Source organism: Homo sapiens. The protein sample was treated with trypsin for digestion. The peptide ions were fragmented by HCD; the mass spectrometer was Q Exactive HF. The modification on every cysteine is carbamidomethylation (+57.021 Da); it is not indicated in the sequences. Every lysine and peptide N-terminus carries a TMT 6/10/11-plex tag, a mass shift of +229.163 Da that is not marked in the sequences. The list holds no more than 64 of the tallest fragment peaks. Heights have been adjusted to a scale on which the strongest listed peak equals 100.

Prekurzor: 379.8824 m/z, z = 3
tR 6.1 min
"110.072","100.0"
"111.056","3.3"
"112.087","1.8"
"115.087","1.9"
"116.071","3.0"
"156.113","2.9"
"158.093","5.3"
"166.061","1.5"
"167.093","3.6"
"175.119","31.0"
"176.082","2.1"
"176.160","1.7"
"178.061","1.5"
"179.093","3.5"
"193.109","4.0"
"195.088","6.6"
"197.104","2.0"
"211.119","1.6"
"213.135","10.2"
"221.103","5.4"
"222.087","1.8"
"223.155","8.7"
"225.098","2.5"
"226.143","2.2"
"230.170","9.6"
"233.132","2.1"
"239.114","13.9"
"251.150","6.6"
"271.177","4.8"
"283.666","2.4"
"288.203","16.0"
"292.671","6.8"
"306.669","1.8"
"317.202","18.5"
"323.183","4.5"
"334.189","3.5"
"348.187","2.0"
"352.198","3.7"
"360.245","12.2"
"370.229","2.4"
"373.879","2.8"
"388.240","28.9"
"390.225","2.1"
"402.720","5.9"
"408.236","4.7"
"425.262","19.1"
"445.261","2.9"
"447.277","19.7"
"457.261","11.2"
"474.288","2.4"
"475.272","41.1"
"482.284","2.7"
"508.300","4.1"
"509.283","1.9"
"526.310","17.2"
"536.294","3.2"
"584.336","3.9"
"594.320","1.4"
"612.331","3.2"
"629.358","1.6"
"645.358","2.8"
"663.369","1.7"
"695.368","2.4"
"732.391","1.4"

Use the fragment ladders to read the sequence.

With m/z 379.8824 and charge 3+, the precursor has a neutral mass of 1136.625 Da.

y series, read from the C-terminus, beginning at water plus a proton (19.018):
y1 175.119: +156.101 = R
y2 288.203: +113.084 = L/I
y3 425.262: +137.059 = H
y4 526.310: +101.048 = T
y5 663.369: +137.059 = H
Difference between MH+ and the last y ion: 474.26 = a gap that fits M + N, after taking off the terminal +229.16 (order open)

b series, reading in from the N-terminus, initial value a proton (1.007):
b1 317.202: +316.195 = S with the terminal +229.16
b2 388.240: +71.038 = A
b3 475.272: +87.032 = S
b4 612.331: +137.059 = H

The peptide assignment is SASHTHIR, for which the calculated mass is 1136.625 Da. These steps cannot tell L from I.

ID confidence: almost certain, 99%
Assignments:
110.072: imm H
112.087: imm R-NH3
158.093: y1-NH3
175.119: y1
197.104: int SH-CO
211.119: int HT-CO
213.135: y3++
221.103: int HT-H2O
223.155: int HI-CO
225.098: int SH
230.170: whole tag
239.114: int HT
251.150: int HI
271.177: y2-NH3
288.203: y2
306.669: b4++
317.202: b1
323.183: y5-H2O++
334.189: int THI-H2O
348.187: b5-H2O++
352.198: int THI
360.245: a2
370.229: b2-H2O
373.879: prec-H2O+++
388.240: b2
408.236: y3-NH3
425.262: y3
447.277: a3
457.261: b3-H2O
475.272: b3
508.300: y4-H2O
509.283: y4-NH3
526.310: y4
584.336: a4
594.320: b4-H2O
612.331: b4
645.358: y5-H2O
663.369: y5
695.368: b5-H2O
732.391: y6-H2O